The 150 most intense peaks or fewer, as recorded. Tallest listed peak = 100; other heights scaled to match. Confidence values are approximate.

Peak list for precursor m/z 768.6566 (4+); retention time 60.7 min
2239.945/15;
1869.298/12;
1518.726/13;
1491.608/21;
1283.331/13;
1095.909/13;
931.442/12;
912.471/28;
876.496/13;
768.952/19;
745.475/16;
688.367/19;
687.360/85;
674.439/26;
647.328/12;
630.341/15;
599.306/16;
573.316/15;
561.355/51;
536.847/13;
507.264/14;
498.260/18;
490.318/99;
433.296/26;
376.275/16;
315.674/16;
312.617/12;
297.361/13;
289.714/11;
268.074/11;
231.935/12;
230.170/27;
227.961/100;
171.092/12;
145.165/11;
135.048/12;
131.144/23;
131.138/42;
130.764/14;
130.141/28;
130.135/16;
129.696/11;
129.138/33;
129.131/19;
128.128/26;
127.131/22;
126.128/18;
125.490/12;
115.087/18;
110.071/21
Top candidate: [+229.1629]-QASGGGPQTTTAGPSAGNVANATTALAGGK[+229.1629]
How sure: 90%
Elemental formula: C122[13C]8H217N37[15N]2O46; Theoretical neutral mass: 3070.6049 Da; Matched intensity: 57%; Bonds covered: 10 of 29; Protein's organism: Drosophila melanogaster; Precursor neutral mass: 3070.597 Da; Residues the ladder does not order: Q1-G4, P7-Q8, T9-T24
Fragment annotation: 126.128: reporter ion | 127.131: reporter ion | 128.128: reporter ion | 129.131: reporter ion | 129.138: reporter ion | 130.135: reporter ion | 130.141: reporter ion | 131.138: reporter ion | 131.144: reporter ion | 230.170: tag ion | 376.275: y1+ | 433.296: y2+ | 490.318: y3+ | 561.355: y4+ | 573.316: b4+ | 630.341: b5+ | 674.439: y5+ | 687.360: b6+ | 688.367: b6+ iso1 | 745.475: y6+ | 912.471: b8+

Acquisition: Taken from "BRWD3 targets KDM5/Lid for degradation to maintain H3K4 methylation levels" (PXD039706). Source species: Drosophila melanogaster. Sample details: material: embryos; time: 18-24 h after egg laying; extract: anti-HA immunoprecipitation; mixed conditions: BRWD3-HA IP and Oregon-R control IP, 3 replicates each. Proteins were digested with trypsin. Mass spectrometer: Orbitrap Fusion. Fragmentation method: HCD.